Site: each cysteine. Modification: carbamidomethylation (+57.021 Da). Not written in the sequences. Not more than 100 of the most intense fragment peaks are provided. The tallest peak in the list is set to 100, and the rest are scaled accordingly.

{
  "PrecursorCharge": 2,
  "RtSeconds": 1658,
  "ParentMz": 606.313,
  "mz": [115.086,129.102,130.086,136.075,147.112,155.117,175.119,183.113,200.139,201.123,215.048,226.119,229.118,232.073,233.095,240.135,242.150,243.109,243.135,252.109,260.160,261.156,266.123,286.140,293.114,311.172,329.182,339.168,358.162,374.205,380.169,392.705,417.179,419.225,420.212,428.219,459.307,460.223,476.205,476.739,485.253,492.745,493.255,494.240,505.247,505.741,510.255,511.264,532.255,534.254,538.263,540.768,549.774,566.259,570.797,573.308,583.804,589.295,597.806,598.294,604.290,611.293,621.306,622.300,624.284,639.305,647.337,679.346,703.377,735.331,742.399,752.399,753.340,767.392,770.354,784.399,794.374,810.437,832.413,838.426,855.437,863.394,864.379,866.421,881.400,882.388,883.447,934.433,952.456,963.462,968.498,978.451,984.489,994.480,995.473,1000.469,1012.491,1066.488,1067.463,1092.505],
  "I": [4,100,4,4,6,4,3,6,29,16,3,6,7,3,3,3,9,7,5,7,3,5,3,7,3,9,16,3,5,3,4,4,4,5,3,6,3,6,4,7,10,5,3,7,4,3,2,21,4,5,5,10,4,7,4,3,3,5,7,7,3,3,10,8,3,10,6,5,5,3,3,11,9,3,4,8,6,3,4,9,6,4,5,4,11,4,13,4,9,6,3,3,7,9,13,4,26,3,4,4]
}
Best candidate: AKEMLQHNQL
Probability: 99%
Could also be: -
Monoisotopic mass: 1210.6128 Da | Explained intensity: 34% | Backbone bonds with an ion: 9 of 9 | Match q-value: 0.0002 | Protein's organism: Homo sapiens | Neutral mass: 1210.611 Da | Specificity: one end was not made by the enzyme
Assignments: b2-NH3 at 183.113 | b2 at 200.139 | y2-H2O at 242.150 | y2-NH3 at 243.135 | y2 at 260.160 | b3-H2O at 311.172 | b3 at 329.182 | y3 at 374.205 | internal-QHN at 380.169 | b4 at 460.223 | b8++ at 476.739 | y4-H2O at 493.255 | y4-NH3 at 494.240 | y4 at 511.264 | b9-NH3++ at 532.255 | b9++ at 540.768 | y9++ at 570.797 | b5 at 573.308 | p-NH3++ at 597.806 | y5-NH3 at 622.300 | a7 at 810.437 | b7 at 838.426 | y7-NH3 at 866.421 | y7 at 883.447 | y8-H2O at 994.480 | y8-NH3 at 995.473 | y8 at 1012.491

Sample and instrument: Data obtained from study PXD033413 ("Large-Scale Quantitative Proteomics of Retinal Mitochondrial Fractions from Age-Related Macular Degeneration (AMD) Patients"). The analysed material came from Homo sapiens. Sample conditions: material: retinal pigment epithelium, organelle-enriched fraction; clinical group: no AMD (Minnesota Grading System stage 1). The proteins underwent trypsin digestion. The instrument used was Orbitrap Fusion Lumos.